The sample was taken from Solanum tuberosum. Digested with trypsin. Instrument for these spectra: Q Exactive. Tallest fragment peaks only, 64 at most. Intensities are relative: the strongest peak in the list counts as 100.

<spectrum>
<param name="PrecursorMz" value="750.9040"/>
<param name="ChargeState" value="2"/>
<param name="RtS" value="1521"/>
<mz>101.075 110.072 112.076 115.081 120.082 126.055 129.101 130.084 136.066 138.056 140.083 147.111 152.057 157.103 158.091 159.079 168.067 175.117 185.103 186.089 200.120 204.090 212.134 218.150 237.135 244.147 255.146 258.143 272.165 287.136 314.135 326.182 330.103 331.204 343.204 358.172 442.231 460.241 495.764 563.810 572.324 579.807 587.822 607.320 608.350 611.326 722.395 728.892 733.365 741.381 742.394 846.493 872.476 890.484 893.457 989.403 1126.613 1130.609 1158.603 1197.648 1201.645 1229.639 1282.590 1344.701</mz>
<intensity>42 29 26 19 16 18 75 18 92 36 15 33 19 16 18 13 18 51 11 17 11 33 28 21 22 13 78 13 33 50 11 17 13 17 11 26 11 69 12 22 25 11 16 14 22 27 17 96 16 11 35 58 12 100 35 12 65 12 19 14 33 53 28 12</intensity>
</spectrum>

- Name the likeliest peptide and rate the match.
  TGQAPRPAGGPPAAPR
Confidence in the match: near certain

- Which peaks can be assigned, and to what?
  y_1-NH3 158.091
b_2 159.079
y_1 175.117
internal AGG 186.089
y_2-NH3 255.146
b_3 287.136
y_3-NH3 326.182
y_3 343.204
b_4 358.172
b_11++ 495.764
y_12-NH3++ 563.810
y_12++ 572.324
b_13++ 579.807
y_6 608.350
b_6 611.326
y_8 722.395
parent-NH3++ 742.394
y_10 890.484
b_10 893.457
y_12-NH3 1126.613
a_13 1130.609
b_13 1158.603
y_13-NH3 1197.648
a_14 1201.645
b_14 1229.639